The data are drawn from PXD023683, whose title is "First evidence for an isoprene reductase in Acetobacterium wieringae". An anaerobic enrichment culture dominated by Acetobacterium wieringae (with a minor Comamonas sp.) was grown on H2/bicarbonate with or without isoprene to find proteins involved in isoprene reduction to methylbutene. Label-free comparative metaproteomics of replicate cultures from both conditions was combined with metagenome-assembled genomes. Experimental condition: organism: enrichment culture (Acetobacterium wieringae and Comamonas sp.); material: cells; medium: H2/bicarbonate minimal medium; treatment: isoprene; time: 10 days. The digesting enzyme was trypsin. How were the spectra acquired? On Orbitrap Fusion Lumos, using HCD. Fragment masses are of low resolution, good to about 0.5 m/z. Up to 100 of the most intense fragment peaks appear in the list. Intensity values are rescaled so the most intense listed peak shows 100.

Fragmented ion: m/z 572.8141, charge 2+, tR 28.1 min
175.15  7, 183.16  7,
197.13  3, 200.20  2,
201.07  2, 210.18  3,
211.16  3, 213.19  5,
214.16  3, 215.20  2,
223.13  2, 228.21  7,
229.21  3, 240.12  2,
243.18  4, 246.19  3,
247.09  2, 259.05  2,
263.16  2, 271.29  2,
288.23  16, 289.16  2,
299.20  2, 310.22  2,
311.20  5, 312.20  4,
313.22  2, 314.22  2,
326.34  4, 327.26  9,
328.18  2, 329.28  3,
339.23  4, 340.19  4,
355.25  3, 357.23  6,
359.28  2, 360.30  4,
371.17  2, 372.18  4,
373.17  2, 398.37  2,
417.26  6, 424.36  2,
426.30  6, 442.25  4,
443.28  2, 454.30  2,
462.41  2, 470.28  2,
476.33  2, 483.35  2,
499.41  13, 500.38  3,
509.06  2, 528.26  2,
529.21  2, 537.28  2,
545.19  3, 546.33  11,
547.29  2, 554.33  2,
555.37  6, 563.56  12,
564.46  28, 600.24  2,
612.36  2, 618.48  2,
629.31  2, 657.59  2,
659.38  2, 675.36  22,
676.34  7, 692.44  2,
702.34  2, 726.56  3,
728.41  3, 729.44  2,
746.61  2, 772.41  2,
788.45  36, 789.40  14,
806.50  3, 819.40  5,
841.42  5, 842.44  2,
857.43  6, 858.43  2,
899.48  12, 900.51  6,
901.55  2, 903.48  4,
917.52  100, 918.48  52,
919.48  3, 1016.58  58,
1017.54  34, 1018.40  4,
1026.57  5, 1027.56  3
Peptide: KVELEEELR
Confidence in the match: very high
Chemical formula: C49H85N13O18 | Calculated monoisotopic mass: 1143.6136 Da | Precursor error: +0.1 ppm | Explained intensity: 64% | Measured neutral mass: 1143.614 Da
Ion assignments:
| m/z | ion |
|---|---|
| 917.52 | y7+ |
| 1016.58 | y8+ |
| 918.48 | y7+ M+1 |
| 788.45 | y6+ |
| 1017.54 | y8+ M+1 |
| 675.36 | y5+ |
| 288.23 | y2+ |
| 789.40 | y6+ M+1 |
| 899.48 | y7-H2O+ |
| 563.56 | prec-H2O++ |
| 546.33 | y4+ |
| 175.15 | y1+ |
| 228.21 | b2+ |
| 676.34 | y5+ M+1 |
| 857.43 | b7+ |
| 417.26 | y3+ |
| 357.23 | b3+ |
| 339.23 | b3-H2O+ |
| 211.16 | b2-NH3+ |
| 210.18 | b2-H2O+ |
| 728.41 | b6+ |
| 329.28 | a3+ |
| 200.20 | a2+ |
| 528.26 | y4-H2O+ |
| 547.29 | y4+ M+1 |
| 858.43 | b7+ M+1 |
| 729.44 | b6+ M+1 |